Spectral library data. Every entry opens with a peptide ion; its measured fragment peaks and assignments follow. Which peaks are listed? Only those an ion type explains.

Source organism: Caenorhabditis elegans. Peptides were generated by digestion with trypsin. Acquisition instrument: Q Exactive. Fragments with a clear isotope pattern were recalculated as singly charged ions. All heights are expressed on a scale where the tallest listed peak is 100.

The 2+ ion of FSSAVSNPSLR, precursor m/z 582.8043
158.0923 2 y1-17
159.0770 2 int SA
175.1183 13 y1
187.1063 2 int VS
207.1127 27 a2
217.0975 11 b2-18
228.0980 2 int SSA-18
235.1077 17 b2
240.1330 3 int SAV-18
246.1082 3 int SSA
258.1439 3 int SAV
304.1311 28 b3-18
375.1667 9 b4-18
393.1761 2 b4
455.2606 6 y4-17
472.2883 32 y4
586.3283 15 y5
673.3613 100 y6
772.4288 47 y7
843.4611 18 y8
930.4996 57 y9
1017.5344 21 y10
Assignment confidence: almost certain, 99%